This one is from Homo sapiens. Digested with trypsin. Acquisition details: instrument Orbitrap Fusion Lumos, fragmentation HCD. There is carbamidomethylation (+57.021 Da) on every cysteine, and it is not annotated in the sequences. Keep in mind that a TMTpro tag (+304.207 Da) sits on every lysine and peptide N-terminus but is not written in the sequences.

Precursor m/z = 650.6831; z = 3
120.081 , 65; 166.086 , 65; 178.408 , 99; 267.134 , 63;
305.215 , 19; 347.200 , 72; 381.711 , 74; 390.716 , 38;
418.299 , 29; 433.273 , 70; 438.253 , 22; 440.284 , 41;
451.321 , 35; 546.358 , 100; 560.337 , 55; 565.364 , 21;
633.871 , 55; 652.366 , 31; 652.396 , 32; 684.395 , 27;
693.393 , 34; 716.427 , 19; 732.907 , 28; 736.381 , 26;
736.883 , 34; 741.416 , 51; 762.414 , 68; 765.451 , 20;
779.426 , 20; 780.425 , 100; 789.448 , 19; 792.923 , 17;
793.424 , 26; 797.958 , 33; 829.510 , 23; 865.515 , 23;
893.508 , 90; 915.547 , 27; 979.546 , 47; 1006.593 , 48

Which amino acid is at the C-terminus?
Residue: phenylalanine (F).

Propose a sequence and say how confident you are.
IM(ox)SLVDPNHSGLVTF
Confidence: confident, 99%

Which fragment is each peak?
120.081  imm F
166.086  y1
267.134  y2
305.215  tag ion
418.299  b1
652.366  b3
736.381  b11(2+)
736.883  b11(2+)+i
765.451  b4
792.923  b12(2+)
793.424  b12(2+)+i
915.547  b6-64
979.546  b6

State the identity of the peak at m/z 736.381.
Assignment for m/z 736.381: b11(2+), i.e. the first 11 residues (IMSLVDPNHSG), charge 2+.

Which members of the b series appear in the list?
b1, b3, b4, b6, b11 and b12.